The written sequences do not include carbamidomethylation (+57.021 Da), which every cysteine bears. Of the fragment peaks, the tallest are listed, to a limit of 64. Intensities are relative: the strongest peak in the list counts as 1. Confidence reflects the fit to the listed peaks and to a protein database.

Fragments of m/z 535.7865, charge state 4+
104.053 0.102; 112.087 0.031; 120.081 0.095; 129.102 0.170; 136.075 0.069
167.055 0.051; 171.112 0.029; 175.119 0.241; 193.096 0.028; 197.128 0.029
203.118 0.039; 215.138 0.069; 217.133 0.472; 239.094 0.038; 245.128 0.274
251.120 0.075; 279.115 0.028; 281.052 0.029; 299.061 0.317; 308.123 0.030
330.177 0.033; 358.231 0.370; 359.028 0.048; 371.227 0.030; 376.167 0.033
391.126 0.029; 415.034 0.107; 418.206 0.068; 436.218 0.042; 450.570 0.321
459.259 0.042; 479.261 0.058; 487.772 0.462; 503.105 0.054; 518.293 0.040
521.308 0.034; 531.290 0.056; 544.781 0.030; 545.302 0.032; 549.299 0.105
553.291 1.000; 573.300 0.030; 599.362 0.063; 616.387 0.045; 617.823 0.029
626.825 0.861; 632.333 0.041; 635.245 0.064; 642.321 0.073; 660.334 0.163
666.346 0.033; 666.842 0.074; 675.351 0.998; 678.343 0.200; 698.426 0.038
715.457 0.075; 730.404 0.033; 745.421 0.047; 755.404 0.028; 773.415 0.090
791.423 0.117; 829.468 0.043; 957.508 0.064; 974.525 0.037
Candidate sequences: {"ELKGYSIPFMGSDVSVVRR": 0.99}
Modified residues: none
Chemical formula: C95H154N26O28S
Theoretical neutral mass: 2139.1147 Da
Matched intensity: 81%
Bond coverage: 10 of 18
From protein: Saccharopine dehydrogenase-like oxidoreductase (SCCPDH, Q8NBX0)
Position in protein: 240-258
Order not shown by the fragments: E1-K3, G4-S6, S12-D13, S15-R18
Peak annotations:
y10++	553.291
y12++	675.351
y11++	626.825
PF-CO internal	217.133
y9++	487.772
y6++	358.231
y12+++	450.570
PF internal	245.128
y1	175.119
b6	678.343
b6-H2O	660.334
b7	791.423
imm(M)	104.053
imm(F)	120.081
b7-H2O	773.415
y6	715.457
FM-CO internal	251.120
y12-NH3++	666.842
imm(Y)	136.075
a2	215.138
y9-NH3	957.508
PFMGSD internal	635.245
y5-NH3	599.362
y9-NH3++	479.261
y5	616.387
KGYS internal	436.218
y8++	459.259
y6-NH3	698.426
y12-H2O++	666.346
PFM internal	376.167
imm(R-NH3)	112.087
b5-H2O	573.300
y10-NH3++	544.781
GYS internal	308.123
b3	371.227
y11-H2O++	617.823
MGSD internal	391.126
FM internal	279.115

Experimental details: The sample is from Homo sapiens. The peptides result from digestion with trypsin. The experiment used HCD for fragmentation.